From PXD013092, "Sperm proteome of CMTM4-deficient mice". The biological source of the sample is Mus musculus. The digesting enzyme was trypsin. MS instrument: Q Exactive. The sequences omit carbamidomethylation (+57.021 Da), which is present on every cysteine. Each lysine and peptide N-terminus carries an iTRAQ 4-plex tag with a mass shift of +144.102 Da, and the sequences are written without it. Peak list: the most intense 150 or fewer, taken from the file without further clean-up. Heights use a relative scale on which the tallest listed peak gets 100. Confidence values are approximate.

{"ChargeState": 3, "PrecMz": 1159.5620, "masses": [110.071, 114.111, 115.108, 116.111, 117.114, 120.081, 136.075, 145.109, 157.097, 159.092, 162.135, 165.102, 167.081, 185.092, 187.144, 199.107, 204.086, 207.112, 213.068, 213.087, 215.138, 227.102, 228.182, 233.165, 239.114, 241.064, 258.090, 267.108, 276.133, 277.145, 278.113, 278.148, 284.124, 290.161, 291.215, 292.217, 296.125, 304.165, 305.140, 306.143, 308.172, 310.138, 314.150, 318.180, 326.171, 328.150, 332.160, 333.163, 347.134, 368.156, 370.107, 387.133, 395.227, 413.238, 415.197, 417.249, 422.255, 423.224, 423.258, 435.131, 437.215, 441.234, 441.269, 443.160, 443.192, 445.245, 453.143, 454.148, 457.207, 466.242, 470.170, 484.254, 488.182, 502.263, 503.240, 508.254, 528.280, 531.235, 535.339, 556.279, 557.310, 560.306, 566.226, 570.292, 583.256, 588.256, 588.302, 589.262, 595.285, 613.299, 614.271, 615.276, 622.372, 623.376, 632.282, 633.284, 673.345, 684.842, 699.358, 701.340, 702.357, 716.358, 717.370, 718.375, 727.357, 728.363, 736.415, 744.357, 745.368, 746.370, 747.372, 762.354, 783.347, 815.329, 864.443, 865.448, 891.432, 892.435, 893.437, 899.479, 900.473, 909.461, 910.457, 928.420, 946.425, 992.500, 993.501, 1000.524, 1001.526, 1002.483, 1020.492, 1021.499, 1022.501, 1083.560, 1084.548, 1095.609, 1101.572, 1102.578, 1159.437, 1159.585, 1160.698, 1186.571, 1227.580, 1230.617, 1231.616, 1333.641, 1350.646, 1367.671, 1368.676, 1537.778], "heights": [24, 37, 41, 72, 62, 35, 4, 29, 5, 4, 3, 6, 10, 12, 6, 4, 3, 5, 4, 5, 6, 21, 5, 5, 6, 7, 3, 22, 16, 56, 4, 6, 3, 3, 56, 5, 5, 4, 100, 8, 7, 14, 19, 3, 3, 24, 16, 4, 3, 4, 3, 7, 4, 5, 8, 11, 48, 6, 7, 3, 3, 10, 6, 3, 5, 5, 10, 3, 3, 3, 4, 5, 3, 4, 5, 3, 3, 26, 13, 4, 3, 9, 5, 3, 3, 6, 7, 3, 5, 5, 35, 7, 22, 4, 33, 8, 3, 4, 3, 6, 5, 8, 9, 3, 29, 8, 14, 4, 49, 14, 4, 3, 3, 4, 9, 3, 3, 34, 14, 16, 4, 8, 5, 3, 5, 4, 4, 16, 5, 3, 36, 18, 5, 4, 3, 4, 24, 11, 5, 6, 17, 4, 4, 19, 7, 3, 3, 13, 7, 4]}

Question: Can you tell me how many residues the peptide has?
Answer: It contains 28 residues.

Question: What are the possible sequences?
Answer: CPETLFQPSFIGMESAGIHETTYNSIMK (confident, 99%)

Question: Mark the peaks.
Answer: imm. H = 110.071, tag reporter = 114.111, tag reporter = 115.108, tag reporter = 116.111, tag reporter = 117.114, imm. F = 120.081, imm. Y = 136.075, intact tag = 145.109, PS-CO internal = 157.097, PS-H2O internal = 167.081, PS internal = 185.092, TL-CO internal = 187.144, PE-CO internal = 199.107, TL internal = 215.138, PE internal = 227.102, HE-CO internal = 239.114, HE internal = 267.108, FQ internal = 276.133, a1 = 277.145, YN internal = 278.113, a1 M+1 = 278.148, y1 = 291.215, y1 M+1 = 292.217, b1 = 305.140, b1 M+1 = 306.143, GIH internal = 308.172, PET-H2O internal = 310.138, PSF-H2O internal = 314.150, FIG internal = 318.180, PET internal = 328.150, PSF internal = 332.160, PSF internal M+1 = 333.163, HET internal = 368.156, y2 = 422.255, y2 M+1 = 423.258, GIHE internal = 437.215, y6-H2O(2+) = 441.234, PSFI internal = 445.245, PSFIG internal = 502.263, a3 = 503.240, b3 = 531.235, y3 = 535.339, PETLF internal = 588.302, b4-H2O = 614.271, b4-H2O M+1 = 615.276, y4 = 622.372, y4 M+1 = 623.376, b4 = 632.282, b4 M+1 = 633.284, PETLFQ internal = 716.358, a5 = 717.370, a5 M+1 = 718.375, b5-H2O = 727.357, b5-H2O M+1 = 728.363, y5 = 736.415, b5 = 745.368, b5 M+1 = 746.370, b5 M+2 = 747.372, a6 = 864.443, a6 M+1 = 865.448, b6 = 892.435, b6 M+1 = 893.437, y6 = 899.479, a7 = 992.500, a7 M+1 = 993.501, y7 = 1000.524, y7 M+1 = 1001.526, b7-H2O = 1002.483, b7 = 1020.492, b7 M+1 = 1021.499, b7 M+2 = 1022.501, y8-H2O = 1083.560, y8-NH3 = 1084.548, y8 = 1101.572, y8 M+1 = 1102.578, b9-H2O = 1186.571, y9 = 1230.617, y9 M+1 = 1231.616, b10-H2O = 1333.641, y10-NH3 = 1350.646, y10 = 1367.671, y10 M+1 = 1368.676, y12 = 1537.778

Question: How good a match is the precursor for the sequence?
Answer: By calculation the m/z is 1159.5641, which means an error of -1.8 ppm.